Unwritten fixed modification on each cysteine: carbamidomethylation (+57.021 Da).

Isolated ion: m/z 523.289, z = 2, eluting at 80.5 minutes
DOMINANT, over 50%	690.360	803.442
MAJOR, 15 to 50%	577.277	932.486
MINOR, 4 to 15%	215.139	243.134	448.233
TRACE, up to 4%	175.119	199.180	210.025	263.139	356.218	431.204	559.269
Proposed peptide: LELLECIR
Posterior probability: 99%
Mods: only the fixed ones
Molecular formula: C45H80N12O14S
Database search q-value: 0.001
Protein match: Branched-chain-amino-acid aminotransferase, mitochondrial (BCAT2, O15382)
Taxon: Homo sapiens
Precursor neutral mass: 1044.563 Da
Order taken from the database: C6-I7
Interpreted peaks: y1 = 175.12, y3 = 448.23, y4 = 577.28, y5 = 690.36, y6 = 803.44, y7 = 932.49, b2 = 243.13, b3 = 356.22, y3-NH3 = 431.20, y4-H2O = 559.27, a2 = 215.14

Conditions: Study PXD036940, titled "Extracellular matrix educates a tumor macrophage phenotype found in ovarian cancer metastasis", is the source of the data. The sample material stems from Homo sapiens. Sample conditions: clinical group: ovarian cancer metastasis; extract: ECM enrichment, urea solubilization, trypsin digest. The enzyme used for digestion was trypsin. The peptides were measured on Q Exactive.